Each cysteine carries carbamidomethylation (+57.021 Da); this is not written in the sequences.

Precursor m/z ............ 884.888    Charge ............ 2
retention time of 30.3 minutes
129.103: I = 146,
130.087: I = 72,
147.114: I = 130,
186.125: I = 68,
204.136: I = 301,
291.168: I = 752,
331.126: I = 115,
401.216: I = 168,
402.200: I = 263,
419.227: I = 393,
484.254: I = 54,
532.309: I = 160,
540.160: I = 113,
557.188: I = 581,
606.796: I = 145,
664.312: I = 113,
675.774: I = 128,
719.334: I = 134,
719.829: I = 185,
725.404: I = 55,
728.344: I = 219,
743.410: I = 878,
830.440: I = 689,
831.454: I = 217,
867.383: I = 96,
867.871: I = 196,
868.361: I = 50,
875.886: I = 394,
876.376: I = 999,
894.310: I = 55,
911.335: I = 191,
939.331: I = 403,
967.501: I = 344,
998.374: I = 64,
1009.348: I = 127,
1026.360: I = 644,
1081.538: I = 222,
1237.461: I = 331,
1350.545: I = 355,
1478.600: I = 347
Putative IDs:
1. (-17.03)-QSDQDMNHSPNIQSGK: 0.99
PTMs: cyclisation to pyroglutamate on the N-terminus | Molecular formula: C70H109N23O29S | Calculated mass: 1767.7482 Da | Backbone bonds with an ion: 12 of 15 | Source protein: Centrosome-associated protein 350 (CEP350, Q5VT06) | Stretches of unproven order: Q1-D3, P10-N11
What each peak is:
ion	m/z
y1	147.114
y2	204.136
y3	291.168
y4	419.227
y5	532.309
y7	743.410
y8	830.440
y9	967.501
y9++	484.254
y10	1081.538
y11++	606.796
y12++	664.312
y13++	728.344
b5	557.188
b8	939.331
b9	1026.360
b11	1237.461
b12	1350.545
b12++	675.774
b13	1478.600
y1-H2O	129.103
y1-NH3	130.087
y2-H2O	186.125
y4-H2O	401.216
y4-NH3	402.200
y7-H2O	725.404
y13-H2O++	719.334
y13-NH3++	719.829
b5-NH3	540.160
b9-NH3	1009.348
a8	911.335
a9	998.374
precursor-H2O++	875.886
precursor-NH3++	876.376
int SDQ	331.126

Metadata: In terms of species, the sample is from Homo sapiens. Digestion: trypsin. Precursor fragmentation: HCD.